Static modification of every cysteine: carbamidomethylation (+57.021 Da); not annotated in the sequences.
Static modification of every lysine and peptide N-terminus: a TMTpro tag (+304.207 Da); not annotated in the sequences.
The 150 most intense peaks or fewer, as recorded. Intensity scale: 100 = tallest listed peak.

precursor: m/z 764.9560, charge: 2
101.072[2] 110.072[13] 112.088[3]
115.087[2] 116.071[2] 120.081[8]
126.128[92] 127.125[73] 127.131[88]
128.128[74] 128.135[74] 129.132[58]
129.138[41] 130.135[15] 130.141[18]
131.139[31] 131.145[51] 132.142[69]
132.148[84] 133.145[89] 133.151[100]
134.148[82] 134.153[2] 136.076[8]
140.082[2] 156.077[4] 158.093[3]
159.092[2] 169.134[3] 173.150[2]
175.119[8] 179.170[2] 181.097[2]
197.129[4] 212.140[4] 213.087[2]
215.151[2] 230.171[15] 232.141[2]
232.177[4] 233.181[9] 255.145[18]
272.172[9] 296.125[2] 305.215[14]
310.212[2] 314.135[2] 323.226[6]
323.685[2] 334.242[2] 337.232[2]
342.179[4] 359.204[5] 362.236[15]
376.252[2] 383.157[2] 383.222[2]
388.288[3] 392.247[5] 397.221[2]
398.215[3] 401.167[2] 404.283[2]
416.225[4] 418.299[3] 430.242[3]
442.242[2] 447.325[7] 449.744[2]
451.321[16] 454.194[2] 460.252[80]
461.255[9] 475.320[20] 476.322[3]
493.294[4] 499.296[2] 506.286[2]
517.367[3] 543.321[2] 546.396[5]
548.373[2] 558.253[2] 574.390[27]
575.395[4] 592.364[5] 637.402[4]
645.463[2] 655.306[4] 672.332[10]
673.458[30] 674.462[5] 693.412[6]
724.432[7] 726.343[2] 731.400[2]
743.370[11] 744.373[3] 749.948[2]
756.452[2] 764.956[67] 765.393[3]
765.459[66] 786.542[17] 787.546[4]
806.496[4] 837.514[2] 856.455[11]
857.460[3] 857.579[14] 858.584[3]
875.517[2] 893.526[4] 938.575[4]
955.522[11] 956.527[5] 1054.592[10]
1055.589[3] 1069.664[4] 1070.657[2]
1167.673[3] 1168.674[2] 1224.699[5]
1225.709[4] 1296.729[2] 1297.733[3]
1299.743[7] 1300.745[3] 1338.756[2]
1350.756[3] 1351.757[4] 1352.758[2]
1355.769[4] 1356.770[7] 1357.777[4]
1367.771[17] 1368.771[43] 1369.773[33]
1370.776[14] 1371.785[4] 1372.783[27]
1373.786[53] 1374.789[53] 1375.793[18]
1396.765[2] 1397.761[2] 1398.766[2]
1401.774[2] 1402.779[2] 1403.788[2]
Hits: {"GLVVIAPDTSPR": 0.99}
PTMs: only the fixed ones
Chemical formula: C62[13C]7H118N16[15N]2O20
Precursor error: +1.9 ppm
Bonds covered: 10 of 11
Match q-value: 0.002
Species: Homo sapiens
Neutral mass: 1527.897 Da
Order not shown by the fragments: P7-D8
Interpreted peaks: y1 at 175.12, y2 at 272.17, y3 at 359.20, y4 at 460.25, y6 at 672.33, y7 at 743.37, y8 at 856.46, y9 at 955.52, y10 at 1054.59, y11 at 1167.67, b1 at 362.24, b2 at 475.32, b3 at 574.39, b4 at 673.46, b5 at 786.54, b6 at 857.58, b8 at 1069.66, y1-17 at 158.09, y2-17 at 255.15, y3-17 at 342.18, y4-18 at 442.24, y5-17 at 558.25, y6-17 at 655.31, y7-17 at 726.34, a1 at 334.24, a2 at 447.33, a3 at 546.40, a4 at 645.46, prec^2 at 764.96, internal-PD at 213.09, internal-PDT-18 at 296.13, internal-PDT at 314.14, internal-PDTS at 401.17, imm(R-17) at 112.09, tag ion at 305.22, reporter at 126.13, reporter at 127.13, reporter at 127.13, reporter at 128.13, reporter at 128.14, reporter at 129.13, reporter at 129.14, reporter at 130.14, reporter at 130.14, reporter at 131.14, reporter at 131.15, reporter at 132.14, reporter at 132.15, reporter at 133.15, reporter at 133.15, reporter at 134.15, reporter at 134.15, y4 iso1 at 461.26, b2 iso1 at 476.32, b3 iso1 at 575.40, b4 iso1 at 674.46, y7 iso1 at 744.37, prec^2 iso1 at 765.46, b5 iso1 at 787.55, y8 iso1 at 857.46, b6 iso1 at 858.58, y9 iso1 at 956.53, y10 iso1 at 1055.59, y11 iso1 at 1168.67

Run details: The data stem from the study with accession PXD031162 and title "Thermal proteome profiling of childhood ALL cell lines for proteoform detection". This one is from Homo sapiens. Proteolytic enzyme: trypsin. For these measurements the instrument was Q Exactive HF and fragmentation was done by HCD.